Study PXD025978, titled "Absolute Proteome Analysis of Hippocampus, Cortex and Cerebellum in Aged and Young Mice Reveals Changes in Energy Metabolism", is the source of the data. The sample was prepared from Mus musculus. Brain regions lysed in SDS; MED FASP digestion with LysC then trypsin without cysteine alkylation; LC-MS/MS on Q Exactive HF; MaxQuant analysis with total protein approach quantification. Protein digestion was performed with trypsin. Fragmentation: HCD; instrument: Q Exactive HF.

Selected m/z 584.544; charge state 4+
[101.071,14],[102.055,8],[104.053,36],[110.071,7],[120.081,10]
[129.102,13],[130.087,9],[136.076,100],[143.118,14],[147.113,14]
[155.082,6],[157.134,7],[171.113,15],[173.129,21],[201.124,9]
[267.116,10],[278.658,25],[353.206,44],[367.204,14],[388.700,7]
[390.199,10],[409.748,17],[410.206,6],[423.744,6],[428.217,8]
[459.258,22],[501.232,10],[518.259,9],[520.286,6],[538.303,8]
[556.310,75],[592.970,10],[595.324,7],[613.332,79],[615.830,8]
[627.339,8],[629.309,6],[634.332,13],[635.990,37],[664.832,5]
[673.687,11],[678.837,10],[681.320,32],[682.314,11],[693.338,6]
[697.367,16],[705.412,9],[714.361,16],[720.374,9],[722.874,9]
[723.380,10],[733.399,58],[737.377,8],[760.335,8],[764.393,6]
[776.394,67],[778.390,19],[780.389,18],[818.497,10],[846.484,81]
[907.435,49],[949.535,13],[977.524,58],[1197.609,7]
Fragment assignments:
101.071	imm. Q
102.055	imm. E
110.071	imm. H
129.102	y1-H2O+
130.087	y1-NH3+
136.076	imm. Y
143.118	a2+
147.113	y1+
171.113	b2+
390.199	y3+
501.232	y4-NH3+
518.259	y4+
627.339	b11++
678.837	b12++
681.320	y5+
714.361	b13++
778.390	b14++
780.389	y6+
Candidate: VAIDLGYRHIDCAQVYQNEK - fairly high, 90%
Chemical formula: C102H159N29O32S | Matched intensity: 26% | Backbone bonds with an ion: 9 of 19 | Precursor neutral mass: 2334.147 Da